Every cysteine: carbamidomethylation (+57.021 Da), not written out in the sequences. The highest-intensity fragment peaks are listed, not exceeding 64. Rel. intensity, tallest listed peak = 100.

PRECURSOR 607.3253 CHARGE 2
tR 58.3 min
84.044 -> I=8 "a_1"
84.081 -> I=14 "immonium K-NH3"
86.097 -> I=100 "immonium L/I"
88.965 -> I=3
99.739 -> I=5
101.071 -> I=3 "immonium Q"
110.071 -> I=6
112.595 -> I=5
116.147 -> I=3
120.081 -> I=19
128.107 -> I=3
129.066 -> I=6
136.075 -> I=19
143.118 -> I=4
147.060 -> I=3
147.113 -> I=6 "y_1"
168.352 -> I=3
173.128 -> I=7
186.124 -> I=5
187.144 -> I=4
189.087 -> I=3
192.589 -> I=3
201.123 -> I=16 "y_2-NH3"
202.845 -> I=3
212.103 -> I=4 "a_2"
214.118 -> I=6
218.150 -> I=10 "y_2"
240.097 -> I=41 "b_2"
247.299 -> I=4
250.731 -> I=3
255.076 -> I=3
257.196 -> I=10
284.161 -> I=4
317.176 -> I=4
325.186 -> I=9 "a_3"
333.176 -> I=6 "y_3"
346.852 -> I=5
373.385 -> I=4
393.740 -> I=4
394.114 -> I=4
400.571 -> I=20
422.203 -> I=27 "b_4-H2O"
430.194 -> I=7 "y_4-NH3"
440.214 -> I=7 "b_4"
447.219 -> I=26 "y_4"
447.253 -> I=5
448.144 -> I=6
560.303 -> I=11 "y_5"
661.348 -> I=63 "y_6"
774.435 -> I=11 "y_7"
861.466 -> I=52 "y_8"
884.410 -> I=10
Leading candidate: [Gln->pyro-Glu]-QQISLTINDAK 99%
Modified residues: cyclisation to pyroglutamate on the N-terminus
Cleavages seen: 9 of 10
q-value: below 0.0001
Order not shown by the fragments: Q1-Q2

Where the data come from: Source species: Schistosoma mansoni. Sample conditions: material: esophageal fragment of adult worm; time: adult, 45 days after mouse infection. Proteins were digested with trypsin. Instrument of acquisition: Q Exactive HF.